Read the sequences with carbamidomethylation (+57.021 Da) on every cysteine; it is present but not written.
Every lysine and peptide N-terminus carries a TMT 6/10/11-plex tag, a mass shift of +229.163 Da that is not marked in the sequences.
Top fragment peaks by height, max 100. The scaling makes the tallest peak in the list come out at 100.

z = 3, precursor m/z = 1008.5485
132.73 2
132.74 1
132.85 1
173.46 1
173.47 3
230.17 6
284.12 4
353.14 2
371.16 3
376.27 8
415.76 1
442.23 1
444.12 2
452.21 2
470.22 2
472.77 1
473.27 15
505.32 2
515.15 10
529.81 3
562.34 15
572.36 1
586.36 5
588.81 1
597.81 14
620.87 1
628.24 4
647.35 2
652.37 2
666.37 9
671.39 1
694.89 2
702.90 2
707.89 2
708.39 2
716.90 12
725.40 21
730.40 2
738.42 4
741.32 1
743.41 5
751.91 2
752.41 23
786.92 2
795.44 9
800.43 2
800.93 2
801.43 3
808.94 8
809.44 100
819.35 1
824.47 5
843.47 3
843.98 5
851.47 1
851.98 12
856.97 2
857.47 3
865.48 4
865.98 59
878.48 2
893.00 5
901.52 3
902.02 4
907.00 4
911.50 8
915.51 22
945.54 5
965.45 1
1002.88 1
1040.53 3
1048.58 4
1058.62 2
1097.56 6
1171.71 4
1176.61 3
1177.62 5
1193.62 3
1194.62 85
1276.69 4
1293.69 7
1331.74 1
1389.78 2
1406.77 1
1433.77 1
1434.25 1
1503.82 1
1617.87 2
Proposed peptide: GGKEDLLCTANLVPGESVYGEK, 0.99
PTMs: only the fixed ones; Molecular formula: C124[13C]12H222N29[15N]3O42S; Calculated mass: 3022.6254 Da; Error: -0.6 ppm; Bond coverage: 17 of 21; Protein: rRNA 2'-O-methyltransferase fibrillarin (CTHT_0067980, G0SGY2); Residues: 86-107; Precursor neutral mass: 3022.624 Da
What each peak is:
230.17 → whole tag
284.12 → int(PGE)
371.16 → int(PGES)
376.27 → y1+
415.76 → b4++
470.22 → int(PGESV)
473.27 → b5++
505.32 → y2+
529.81 → b6++
562.34 → y3+
586.36 → b7++
588.81 → y9-H2O++
597.81 → y9++
647.35 → y10++
666.37 → b8++
694.89 → y11-H2O++
707.89 → b9-H2O++
708.39 → b9-H2O++ isotope
716.90 → b9++
725.40 → y4+
743.41 → b10-H2O++
751.91 → y12-H2O++
752.41 → b10++
800.43 → b11-H2O++
800.93 → b11-NH3++
801.43 → b11-NH3++ isotope
809.44 → b11++
824.47 → y5+
856.97 → b12-H2O++
857.47 → b12-NH3++
865.98 → b12++
907.00 → b13-NH3++
911.50 → y6+
915.51 → b13++
945.54 → b5+
1002.88 → prec-NH3+++
1058.62 → b6+
1097.56 → y8+
1171.71 → b7+
1176.61 → y9-H2O+
1194.62 → y9+
1293.69 → y10+
1331.74 → b8+
1406.77 → y11+
1503.82 → b10+
1617.87 → b11+

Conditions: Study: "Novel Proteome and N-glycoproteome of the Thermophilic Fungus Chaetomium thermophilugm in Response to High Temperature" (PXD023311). The sample comes from Thermochaetoides thermophila. Sample details: strain: CGMCC 3.17990; material: mycelium; medium: CCM medium; time: 3 days growth; temperature: 30, 50 and 55 °C mixed in one TMT set; fraction: 3. Enzymatic digestion was performed using trypsin. Fragmentation was carried out by HCD, with Q Exactive Plus as the instrument.